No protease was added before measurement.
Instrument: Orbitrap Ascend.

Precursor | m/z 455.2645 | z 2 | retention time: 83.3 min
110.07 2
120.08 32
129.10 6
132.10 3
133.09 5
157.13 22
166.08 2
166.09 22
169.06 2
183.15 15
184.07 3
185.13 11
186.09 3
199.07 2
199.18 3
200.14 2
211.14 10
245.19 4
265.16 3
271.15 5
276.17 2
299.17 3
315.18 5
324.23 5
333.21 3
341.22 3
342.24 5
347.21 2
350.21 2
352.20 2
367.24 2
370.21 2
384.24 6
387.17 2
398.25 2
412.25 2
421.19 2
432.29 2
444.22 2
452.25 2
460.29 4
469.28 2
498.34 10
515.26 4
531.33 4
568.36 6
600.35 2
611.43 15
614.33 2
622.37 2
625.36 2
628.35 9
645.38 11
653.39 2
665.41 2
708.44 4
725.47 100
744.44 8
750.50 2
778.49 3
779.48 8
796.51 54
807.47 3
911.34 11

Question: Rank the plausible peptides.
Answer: FKAIANVF - 0.99

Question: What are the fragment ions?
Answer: 120.08 [Imm-F], 166.09 [y1], 265.16 [y2], 276.17 [b2], 347.21 [b3], 370.21 [int(AIAN)], 432.29 [a4], 460.29 [b4], 531.33 [b5], 628.35 [b6-17], 645.38 [b6], 744.44 [b7]
Apparently also in the isolation window: LANLRPLL/2 at m/z 455.30, with 132.10 [y1], 185.13 [b2], 245.19 [y2], 299.17 [b3], 342.24 [y3], 412.25 [b4], 498.34 [y4], 568.36 [b5], 611.43 [y5], 665.41 [b6], 725.47 [y6], 778.49 [b7], 796.51 [y7]